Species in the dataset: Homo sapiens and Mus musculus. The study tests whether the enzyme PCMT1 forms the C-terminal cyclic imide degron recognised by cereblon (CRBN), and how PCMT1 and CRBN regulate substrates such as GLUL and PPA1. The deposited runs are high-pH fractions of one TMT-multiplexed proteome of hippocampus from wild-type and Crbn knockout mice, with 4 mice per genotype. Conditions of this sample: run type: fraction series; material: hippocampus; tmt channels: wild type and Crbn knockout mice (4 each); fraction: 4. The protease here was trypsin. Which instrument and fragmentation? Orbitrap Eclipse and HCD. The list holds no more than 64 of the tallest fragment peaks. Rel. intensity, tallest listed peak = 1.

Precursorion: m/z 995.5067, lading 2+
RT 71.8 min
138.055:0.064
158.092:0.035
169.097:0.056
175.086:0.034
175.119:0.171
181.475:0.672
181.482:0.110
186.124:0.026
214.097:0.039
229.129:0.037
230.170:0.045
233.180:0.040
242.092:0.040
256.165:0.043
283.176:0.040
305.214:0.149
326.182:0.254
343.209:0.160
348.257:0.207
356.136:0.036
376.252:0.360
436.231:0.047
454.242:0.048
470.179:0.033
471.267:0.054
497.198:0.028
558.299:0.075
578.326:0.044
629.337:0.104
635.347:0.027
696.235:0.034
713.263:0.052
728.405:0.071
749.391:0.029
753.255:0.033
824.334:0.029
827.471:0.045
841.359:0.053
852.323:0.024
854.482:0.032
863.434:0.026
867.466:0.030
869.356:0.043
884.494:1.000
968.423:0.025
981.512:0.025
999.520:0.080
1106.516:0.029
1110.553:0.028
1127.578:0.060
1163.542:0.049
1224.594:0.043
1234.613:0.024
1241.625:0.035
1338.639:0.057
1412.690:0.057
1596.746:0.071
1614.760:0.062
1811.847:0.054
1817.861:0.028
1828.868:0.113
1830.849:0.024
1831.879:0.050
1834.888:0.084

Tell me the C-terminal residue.
R (arginine).

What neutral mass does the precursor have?
1988.999 Da; that is (m/z − 1.00728) times 2.

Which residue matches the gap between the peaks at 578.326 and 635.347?
It works out to 57.021, which fits glycine (G) (residue mass 57.021).

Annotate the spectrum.
158.092 y1-NH3, 169.097 PA internal, 175.119 y1, 229.129 y2-NH3, 256.165 GVV internal, 305.214 tag ion, 326.182 y3-NH3, 343.209 y3, 348.257 a1, 376.252 b1, 454.242 y4-NH3, 471.267 y4, 558.299 y5, 578.326 b2, 629.337 y6, 635.347 b3, 728.405 y7, 749.391 b4, 827.471 y8, 863.434 b5, 867.466 y9-NH3, 884.494 y9, 981.512 y10-H2O, 999.520 y10, 1106.516 b7, 1110.553 y11-NH3, 1127.578 y11, 1163.542 b8, 1224.594 y12-NH3, 1241.625 y12, 1338.639 y13-NH3, 1412.690 y14, 1596.746 y15-H2O, 1614.760 y15

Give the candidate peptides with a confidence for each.
(tmtpro)-AW(ox)GNNQDGVVASQPAR
Est. probability: 0.90

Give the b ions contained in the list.
b1, b2, b3, b4, b5, b7 and b8.

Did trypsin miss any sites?
There are none.

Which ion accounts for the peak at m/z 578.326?
Ion: b2. m/z: 578.326. Corresponds to the first 2 residues (AW), charge 1+.

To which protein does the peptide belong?
Synaptosomal-associated protein 25 (SNAP25, P60880, Homo sapiens), residues 104 to 119.